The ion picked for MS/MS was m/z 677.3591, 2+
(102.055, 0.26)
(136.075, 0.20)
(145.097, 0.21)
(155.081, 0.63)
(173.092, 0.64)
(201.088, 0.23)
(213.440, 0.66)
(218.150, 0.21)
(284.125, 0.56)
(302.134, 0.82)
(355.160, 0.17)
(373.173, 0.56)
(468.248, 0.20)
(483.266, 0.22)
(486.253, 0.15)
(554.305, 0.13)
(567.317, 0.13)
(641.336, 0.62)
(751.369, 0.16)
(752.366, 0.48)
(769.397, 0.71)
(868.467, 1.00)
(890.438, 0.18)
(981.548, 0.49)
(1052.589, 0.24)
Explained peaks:
y8 868.467
y9 +L 981.548
y10 +A 1052.589
b3 +DVS 302.134
b4 +A 373.173
b5 +L 486.253
b3-H2O 284.125
b4-H2O 355.160
b5-H2O 468.248
Proposed sequence: DVSALAGFGFQ(deam)LK
Est. probability: 0.55
Precursor neutral mass: 1352.704 Da

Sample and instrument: Sample source (organism): Dreissena polymorpha. Digestion protease: trypsin. Instrument: Q Exactive HF.